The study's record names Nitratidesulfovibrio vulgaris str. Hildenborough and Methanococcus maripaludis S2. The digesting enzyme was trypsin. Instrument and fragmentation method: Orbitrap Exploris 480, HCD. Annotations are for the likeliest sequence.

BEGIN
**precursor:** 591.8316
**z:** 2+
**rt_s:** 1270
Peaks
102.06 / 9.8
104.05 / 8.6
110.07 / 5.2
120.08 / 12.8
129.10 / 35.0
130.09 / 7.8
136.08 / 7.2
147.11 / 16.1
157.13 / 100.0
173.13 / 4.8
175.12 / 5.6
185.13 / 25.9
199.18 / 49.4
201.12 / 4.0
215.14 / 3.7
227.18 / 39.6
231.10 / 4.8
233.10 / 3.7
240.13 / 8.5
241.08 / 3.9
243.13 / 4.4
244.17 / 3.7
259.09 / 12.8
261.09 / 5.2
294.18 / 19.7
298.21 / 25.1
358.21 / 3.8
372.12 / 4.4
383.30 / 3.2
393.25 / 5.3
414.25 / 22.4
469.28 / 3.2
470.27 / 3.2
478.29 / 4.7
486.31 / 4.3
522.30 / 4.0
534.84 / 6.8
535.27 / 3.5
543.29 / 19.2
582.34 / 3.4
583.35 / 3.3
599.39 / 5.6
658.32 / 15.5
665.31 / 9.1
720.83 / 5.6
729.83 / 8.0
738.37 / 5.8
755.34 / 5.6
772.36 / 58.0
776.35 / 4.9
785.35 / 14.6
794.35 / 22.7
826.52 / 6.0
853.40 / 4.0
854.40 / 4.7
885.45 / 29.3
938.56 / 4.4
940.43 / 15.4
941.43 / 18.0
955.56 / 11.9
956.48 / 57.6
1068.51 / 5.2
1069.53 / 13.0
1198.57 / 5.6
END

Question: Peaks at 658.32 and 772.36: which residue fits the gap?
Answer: The gap amounts to 114.04; the matching residue is asparagine (N) at residue mass 114.04.

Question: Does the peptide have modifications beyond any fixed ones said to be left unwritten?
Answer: No modifications to list.

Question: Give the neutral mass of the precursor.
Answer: Using (m/z − 1.00728) × 2, the mass is 1181.649 Da.

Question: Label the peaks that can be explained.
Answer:
175.12,y1
414.25,y4
543.29,y5
658.32,y6
772.36,y7
885.45,y8
956.48,y9
227.18,b2
298.21,b3
755.34,y7-NH3
199.18,a2
240.13,internal-PAA
102.06,E immonium

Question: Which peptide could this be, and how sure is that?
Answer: LLAINDEPAAR, 0.99
Likely co-fragmented peptide: AIEEMEKSDSEEVFK (3+, m/z 590.95): y1 147.11, b2 185.13, y2 294.18, y3 393.25, y4 522.30, y6 738.37, y7 853.40, y8 940.43